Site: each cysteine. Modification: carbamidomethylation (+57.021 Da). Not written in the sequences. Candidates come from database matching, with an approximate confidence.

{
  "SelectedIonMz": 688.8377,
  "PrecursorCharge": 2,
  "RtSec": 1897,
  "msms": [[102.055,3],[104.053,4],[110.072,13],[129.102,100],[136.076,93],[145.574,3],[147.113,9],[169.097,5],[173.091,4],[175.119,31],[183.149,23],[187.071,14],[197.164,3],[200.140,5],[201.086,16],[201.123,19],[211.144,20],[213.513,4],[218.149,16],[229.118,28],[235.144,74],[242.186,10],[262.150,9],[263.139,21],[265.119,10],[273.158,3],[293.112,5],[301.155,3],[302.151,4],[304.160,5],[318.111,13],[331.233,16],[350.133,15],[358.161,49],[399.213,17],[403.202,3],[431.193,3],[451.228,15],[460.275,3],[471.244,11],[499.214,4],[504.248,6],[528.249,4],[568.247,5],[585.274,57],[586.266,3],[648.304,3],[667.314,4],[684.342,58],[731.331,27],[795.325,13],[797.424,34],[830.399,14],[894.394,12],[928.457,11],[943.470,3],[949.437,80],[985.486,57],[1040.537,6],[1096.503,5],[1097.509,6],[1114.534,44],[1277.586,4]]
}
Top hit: VYEGMIVGEHSR, very strong, 99%
Molecular formula: C59H93N17O19S
Precursor mass error: +3.9 ppm
Share of listed intensity explained: 53%
Bonds covered: 11 of 11
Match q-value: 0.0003
Precursor neutral mass: 1375.661 Da
Order taken from the database: none
Peak identities:
102.055 → Imm-E
104.053 → Imm-M
110.072 → Imm-H
136.076 → Imm-Y
175.119 → y1
187.071 → internal EG
235.144 → a2
262.150 → y2
263.139 → b2
265.119 → internal YE-28
293.112 → internal YE
302.151 → internal GMI
318.111 → internal EGM
350.133 → internal YEG
399.213 → y3
431.193 → b4-18
528.249 → y4
568.247 → y5-17
585.274 → y5
667.314 → y6-17
684.342 → y6
797.424 → y7
928.457 → y8
985.486 → y9
1097.509 → b10-18
1114.534 → y10
1277.586 → y11

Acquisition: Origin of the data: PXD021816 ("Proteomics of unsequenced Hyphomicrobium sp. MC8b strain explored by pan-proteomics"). The sample analysed here came from Hyphomicrobium sp. MC8b. Recorded for this sample: strain: MC8b; material: cells; medium: mineral minimal medium; time: exponential phase; genome: PRJEB40967. Proteins were cut into peptides with trypsin. The mass spectrometer was Q Exactive HF.